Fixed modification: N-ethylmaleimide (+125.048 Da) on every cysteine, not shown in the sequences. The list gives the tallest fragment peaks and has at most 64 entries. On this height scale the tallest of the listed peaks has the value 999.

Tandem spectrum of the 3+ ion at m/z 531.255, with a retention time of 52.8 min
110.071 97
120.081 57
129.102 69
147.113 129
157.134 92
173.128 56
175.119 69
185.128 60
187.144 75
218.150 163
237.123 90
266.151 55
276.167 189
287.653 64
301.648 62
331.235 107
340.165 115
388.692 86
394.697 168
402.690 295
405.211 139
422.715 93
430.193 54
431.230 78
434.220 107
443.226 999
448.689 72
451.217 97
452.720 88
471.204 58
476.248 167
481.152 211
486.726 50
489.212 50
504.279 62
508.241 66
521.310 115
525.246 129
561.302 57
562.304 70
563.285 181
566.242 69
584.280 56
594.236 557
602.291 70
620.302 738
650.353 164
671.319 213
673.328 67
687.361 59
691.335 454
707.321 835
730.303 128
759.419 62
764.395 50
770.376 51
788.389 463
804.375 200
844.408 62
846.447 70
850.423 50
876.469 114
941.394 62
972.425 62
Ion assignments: immonium H 110.071; y1 175.119; PPA internal 266.151; y2 276.167; y6-H2O++ 301.648; y8++ 394.697; b6++ 402.690; y3 405.211; y9-H2O++ 434.220; y9++ 443.226; b7++ 451.217; y4 476.248; b3 481.152; y5 563.285; a4 566.242; b4 594.236; y6-H2O 602.291; y6 620.302; y7-H2O 673.328; y7 691.335; b5 707.321; y8-H2O 770.376; y8 788.389; b6 804.375
Possible sequences:
  DCHLIPPAGSAETR [very high, 99%]
Molecular formula: C67H106N20O23S
Calculated monoisotopic mass: 1590.7460 Da
Matched intensity: 65%
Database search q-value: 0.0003
Precursor neutral mass: 1590.743 Da

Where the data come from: Species in the dataset: Yarrowia lipolytica and Rhodotorula toruloides. Sample details: strain: IFO0880; material: cells; method: label-free data-dependent acquisition, Orbitrap Fusion Lumos. Proteolytic enzyme: trypsin. How were the ions fragmented? By HCD.